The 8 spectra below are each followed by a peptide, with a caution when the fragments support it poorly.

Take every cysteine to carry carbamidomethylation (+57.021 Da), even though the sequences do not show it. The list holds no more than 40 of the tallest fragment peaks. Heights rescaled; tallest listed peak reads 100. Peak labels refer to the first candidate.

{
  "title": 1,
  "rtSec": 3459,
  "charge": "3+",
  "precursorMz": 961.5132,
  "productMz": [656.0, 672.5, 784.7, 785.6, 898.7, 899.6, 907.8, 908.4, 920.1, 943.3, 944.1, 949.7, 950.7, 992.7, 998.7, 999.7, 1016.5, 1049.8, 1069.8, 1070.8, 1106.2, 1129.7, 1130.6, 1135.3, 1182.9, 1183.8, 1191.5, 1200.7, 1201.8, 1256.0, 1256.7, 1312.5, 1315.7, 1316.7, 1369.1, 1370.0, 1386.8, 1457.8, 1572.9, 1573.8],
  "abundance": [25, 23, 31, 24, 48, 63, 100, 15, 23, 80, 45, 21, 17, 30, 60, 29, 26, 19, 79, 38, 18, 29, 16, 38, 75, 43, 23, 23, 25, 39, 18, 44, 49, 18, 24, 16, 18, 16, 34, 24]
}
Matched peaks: 784.7 = y(15)²⁺ | 1200.7 = y(23)²⁺ | 1315.7 = b(12) | 1386.8 = b(13) | 1369.1 = b(26)²⁺ | 908.4 = b(18)-H2O²⁺ | 1049.8 = y(20)²⁺ or y(9) | 1316.7 = b(12) iso1
Top hit: IKQLGMNTQLMGAGGFVSQTFLTLAQK
Posterior probability: 0.90
Also possible: none
Explained intensity: 14%

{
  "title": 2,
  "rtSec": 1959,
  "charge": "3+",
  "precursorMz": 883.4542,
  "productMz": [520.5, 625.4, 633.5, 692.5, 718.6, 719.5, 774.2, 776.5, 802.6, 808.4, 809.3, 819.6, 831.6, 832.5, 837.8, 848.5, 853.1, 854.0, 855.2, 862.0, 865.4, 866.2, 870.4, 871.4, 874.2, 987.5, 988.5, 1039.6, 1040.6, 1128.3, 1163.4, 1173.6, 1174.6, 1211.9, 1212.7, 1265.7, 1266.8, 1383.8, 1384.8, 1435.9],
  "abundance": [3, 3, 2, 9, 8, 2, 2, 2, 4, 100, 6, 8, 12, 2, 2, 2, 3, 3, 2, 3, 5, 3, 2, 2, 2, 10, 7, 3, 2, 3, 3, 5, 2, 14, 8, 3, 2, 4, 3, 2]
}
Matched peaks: 819.6 = y(7) | 987.5 = y(9) | 1173.6 = y(11) | 1383.8 = y(13) | 692.5 = y(13)²⁺ | 1211.9 = y(22)²⁺ | 808.4 = y(22)³⁺ | 1265.7 = b(11) | 633.5 = b(11)²⁺ | 831.6 = b(15)²⁺ | 1039.6 = b(9)-H2O | 988.5 = y(9) iso1 | 1040.6 = b(9)-H2O iso1 | 1174.6 = y(11) iso1 | 1266.8 = b(11) iso1 | 1384.8 = y(13) iso1
Top hit: LLPAEQYKNAHPIADPAAWEQSAK
Posterior probability: 0.90
Also possible: none
Explained intensity: 71%

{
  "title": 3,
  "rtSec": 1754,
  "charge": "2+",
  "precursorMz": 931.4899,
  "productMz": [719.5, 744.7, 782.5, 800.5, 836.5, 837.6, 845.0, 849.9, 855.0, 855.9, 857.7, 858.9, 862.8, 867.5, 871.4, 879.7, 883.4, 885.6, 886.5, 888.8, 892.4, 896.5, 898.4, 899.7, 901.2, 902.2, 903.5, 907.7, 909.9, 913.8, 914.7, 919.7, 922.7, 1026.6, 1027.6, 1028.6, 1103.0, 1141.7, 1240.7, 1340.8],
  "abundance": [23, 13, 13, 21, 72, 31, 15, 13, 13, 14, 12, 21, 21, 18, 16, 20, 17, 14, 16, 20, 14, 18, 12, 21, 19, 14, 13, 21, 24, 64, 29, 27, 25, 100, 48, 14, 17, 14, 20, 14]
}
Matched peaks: 1026.6 = y(9) | 1141.7 = y(10) | 1240.7 = y(11) | 836.5 = b(8) | 922.7 = precursor-H2O²⁺ | 837.6 = b(8) iso1 | 1027.6 = y(9) iso1
Top hit: HNTGLVVDPYFSGTKVK
Posterior probability: 0.90
Also possible: none
Explained intensity: 33%

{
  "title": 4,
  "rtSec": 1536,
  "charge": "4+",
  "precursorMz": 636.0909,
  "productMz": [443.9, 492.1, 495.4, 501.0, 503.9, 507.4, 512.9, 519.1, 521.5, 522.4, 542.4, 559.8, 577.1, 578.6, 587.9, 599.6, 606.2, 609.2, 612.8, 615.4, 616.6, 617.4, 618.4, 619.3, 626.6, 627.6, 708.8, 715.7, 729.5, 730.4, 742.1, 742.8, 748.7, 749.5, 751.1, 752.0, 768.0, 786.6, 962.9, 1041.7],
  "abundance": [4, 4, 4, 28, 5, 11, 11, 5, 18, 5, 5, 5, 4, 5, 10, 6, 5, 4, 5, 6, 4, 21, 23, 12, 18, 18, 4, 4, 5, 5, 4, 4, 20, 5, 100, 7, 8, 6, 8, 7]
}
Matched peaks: 618.4 = y(6) | 587.9 = y(11)²⁺ | 751.1 = y(14)²⁺ | 501.0 = y(14)³⁺ | 748.7 = y(21)³⁺ | 1041.7 = b(10) | 521.5 = b(10)²⁺ | 619.3 = y(6) iso1
Top hit: ANITVNKNSVPNDPKSPFVTSGVR
Posterior probability: 0.90
Also possible: none
Explained intensity: 51%

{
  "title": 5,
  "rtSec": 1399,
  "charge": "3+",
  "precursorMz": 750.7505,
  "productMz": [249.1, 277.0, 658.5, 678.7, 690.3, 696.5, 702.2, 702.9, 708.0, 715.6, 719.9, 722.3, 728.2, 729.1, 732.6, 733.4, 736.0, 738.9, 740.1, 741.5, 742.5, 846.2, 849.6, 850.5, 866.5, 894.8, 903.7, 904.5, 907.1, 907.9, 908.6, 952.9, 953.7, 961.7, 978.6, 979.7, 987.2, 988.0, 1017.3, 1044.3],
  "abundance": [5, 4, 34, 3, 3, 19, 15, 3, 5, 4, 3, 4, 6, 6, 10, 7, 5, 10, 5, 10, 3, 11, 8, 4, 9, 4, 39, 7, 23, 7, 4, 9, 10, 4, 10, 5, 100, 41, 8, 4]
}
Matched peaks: 658.5 = b(6) | 846.2 = b(15)²⁺ | 903.7 = b(16)²⁺ | 952.9 = b(17)²⁺ | 1017.3 = b(18)²⁺ | 702.2 = b(19)³⁺
Top hit: GYARPIRAEHLTLPDDVKAK
Posterior probability: 0.90
Also possible: none
Explained intensity: 25%

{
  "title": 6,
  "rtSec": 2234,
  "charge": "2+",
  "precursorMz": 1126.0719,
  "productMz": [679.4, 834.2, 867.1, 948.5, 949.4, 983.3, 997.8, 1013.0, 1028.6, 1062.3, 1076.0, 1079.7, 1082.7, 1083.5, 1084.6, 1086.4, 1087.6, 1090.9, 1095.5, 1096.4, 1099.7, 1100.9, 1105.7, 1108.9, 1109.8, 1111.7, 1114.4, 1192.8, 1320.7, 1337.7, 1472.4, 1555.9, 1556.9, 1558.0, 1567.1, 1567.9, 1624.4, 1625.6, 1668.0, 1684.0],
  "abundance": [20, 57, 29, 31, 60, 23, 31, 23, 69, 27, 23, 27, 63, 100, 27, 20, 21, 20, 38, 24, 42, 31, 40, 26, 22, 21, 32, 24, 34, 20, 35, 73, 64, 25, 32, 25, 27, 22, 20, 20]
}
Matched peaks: 1555.9 = y(14) | 1684.0 = y(15) | 948.5 = y(17)²⁺ | 1062.3 = y(19)²⁺ | 1090.9 = y(20)²⁺ | 679.4 = b(7)-NH3 | 1556.9 = y(14) iso1
Top hit: AGLNPDQPPKTWQELAADTAK
Posterior probability: 0.90
Also possible: none
Explained intensity: 19%

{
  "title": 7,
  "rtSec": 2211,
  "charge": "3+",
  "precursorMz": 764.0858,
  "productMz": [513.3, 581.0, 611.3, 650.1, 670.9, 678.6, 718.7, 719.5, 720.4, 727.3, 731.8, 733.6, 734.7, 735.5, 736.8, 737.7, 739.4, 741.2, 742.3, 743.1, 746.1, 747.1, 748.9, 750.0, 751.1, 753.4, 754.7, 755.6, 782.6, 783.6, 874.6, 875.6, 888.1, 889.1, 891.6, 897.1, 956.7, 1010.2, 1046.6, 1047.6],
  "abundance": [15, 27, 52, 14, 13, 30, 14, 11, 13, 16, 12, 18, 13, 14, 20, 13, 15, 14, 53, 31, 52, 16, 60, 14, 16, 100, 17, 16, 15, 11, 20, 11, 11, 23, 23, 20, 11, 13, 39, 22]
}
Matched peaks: 891.6 = y(8) | 581.0 = y(11)²⁺ | 753.4 = y(14)²⁺ | 611.3 = y(17)³⁺ | 748.9 = b(14)²⁺ | 1010.2 = b(19)²⁺
Top hit: ACIDRGLNTEGVLPGPLRVPR
Posterior probability: 0.90
Also possible: none
Explained intensity: 30%

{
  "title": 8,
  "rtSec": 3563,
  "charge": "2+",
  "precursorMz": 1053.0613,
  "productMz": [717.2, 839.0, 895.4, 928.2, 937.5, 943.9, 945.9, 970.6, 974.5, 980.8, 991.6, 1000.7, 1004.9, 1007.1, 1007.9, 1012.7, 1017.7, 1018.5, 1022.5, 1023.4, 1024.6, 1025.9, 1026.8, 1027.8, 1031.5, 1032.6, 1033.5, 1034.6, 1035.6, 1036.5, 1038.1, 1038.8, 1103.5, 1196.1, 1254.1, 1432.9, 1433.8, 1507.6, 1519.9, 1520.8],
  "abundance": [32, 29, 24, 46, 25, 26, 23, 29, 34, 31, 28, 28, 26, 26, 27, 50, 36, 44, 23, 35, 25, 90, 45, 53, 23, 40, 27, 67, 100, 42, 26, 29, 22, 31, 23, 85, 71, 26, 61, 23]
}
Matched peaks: none
Top hit: no peptide assigned

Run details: Proteolysis: trypsin. Fragmentation: CID; instrument: LTQ Orbitrap Elite. Expect fragment mass errors of up to 0.5 m/z.